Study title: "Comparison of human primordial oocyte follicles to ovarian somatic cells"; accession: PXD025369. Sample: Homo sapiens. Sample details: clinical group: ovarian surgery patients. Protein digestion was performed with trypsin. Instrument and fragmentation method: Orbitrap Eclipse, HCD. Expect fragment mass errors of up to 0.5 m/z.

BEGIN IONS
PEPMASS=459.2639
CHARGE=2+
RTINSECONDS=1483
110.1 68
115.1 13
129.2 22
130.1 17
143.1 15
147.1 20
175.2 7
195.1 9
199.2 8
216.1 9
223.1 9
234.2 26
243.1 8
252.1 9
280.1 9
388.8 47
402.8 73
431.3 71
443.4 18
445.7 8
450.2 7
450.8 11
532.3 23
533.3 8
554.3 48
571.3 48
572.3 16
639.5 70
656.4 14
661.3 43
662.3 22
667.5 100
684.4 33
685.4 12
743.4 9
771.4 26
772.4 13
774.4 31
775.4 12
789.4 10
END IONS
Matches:
- RVWELSK - 75%
Measured neutral mass: 916.513 Da
Ion assignments: 129.2 a1 or y1-H2O | 147.1 y1 | 216.1 y2-H2O | 234.2 y2 | 450.2 p-H2O(2+) | 554.3 b4-NH3 | 571.3 b4 | 572.3 b4 M+1 | 656.4 a5 | 662.3 y5 | 684.4 b5 | 685.4 b5 M+1 | 743.4 y6-H2O or a6 | 771.4 b6 | 772.4 b6 M+1